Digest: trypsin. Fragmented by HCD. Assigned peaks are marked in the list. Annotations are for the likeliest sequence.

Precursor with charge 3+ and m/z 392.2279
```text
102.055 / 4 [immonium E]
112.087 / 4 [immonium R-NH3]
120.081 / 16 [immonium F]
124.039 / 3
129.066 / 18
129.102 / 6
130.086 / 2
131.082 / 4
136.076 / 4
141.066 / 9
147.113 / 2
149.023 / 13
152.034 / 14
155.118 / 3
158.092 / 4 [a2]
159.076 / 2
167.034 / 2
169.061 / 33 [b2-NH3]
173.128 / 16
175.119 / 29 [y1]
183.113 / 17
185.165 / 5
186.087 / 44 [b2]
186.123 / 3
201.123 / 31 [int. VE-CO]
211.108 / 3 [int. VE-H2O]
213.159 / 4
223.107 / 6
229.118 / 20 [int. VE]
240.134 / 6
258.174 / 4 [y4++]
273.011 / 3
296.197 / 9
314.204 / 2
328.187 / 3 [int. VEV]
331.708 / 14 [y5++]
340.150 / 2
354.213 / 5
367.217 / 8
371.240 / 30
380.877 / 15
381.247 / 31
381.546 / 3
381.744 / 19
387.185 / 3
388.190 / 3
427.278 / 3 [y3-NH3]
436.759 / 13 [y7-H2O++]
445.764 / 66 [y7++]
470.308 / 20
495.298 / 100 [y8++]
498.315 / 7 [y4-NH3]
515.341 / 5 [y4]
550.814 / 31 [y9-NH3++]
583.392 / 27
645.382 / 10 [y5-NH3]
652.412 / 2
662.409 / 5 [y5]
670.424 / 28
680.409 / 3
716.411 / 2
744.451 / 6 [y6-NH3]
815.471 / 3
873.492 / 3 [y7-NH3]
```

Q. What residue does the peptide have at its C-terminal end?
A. R, arginine.

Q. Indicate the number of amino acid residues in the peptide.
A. Length: 10 residues.

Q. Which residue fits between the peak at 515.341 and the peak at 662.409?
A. The distance between the peaks is 147.068, which fits the residue mass of phenylalanine (F), 147.068.

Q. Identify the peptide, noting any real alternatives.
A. {"GQVEVFALRR": "99%"}

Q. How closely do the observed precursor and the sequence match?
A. Expected m/z 392.2279; deviation 0.0 ppm.

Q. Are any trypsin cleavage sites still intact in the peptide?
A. 1 skipped, after R9.

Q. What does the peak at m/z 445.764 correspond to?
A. m/z: 445.764 | Ion: y7++ | Description: the last 7 residues (EVFALRR), charge 2+